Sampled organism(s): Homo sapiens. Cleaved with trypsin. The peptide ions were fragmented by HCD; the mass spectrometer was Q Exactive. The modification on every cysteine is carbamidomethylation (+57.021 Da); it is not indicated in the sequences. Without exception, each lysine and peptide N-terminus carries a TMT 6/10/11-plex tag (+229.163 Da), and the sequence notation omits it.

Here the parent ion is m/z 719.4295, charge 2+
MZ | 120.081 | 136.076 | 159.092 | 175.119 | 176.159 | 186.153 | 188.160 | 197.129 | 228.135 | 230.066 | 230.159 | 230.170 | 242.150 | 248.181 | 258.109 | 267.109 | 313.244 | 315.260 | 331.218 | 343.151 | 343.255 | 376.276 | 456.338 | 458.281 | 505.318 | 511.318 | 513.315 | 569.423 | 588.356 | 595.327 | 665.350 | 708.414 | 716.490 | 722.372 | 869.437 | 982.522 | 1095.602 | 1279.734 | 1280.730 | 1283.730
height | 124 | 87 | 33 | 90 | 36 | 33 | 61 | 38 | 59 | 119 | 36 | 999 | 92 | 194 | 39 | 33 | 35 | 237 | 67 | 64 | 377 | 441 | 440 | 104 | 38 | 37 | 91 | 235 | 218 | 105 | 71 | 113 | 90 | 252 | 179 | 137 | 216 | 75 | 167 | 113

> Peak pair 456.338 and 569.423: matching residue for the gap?
Taking the difference yields 113.085, in agreement with leucine or isoleucine (L/I), residue mass 113.084.

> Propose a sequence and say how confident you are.
* ILLFGCEK [high, 99%]

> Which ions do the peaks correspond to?
120.081 -> immonium F; 230.170 -> intact tag; 315.260 -> a1; 343.255 -> b1; 376.276 -> y1; 456.338 -> b2; 505.318 -> y2; 569.423 -> b3; 665.350 -> y3; 716.490 -> b4; 722.372 -> y4; 869.437 -> y5; 982.522 -> y6; 1095.602 -> y7

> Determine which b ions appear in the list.
b1, b2, b3 and b4.

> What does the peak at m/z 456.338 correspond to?
It is b2 at m/z 456.338: the first 2 residues (IL), charge 1+.

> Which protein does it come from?
Golgin subfamily A member 4 (GOLGA4, Q13439), residues 1080 to 1087.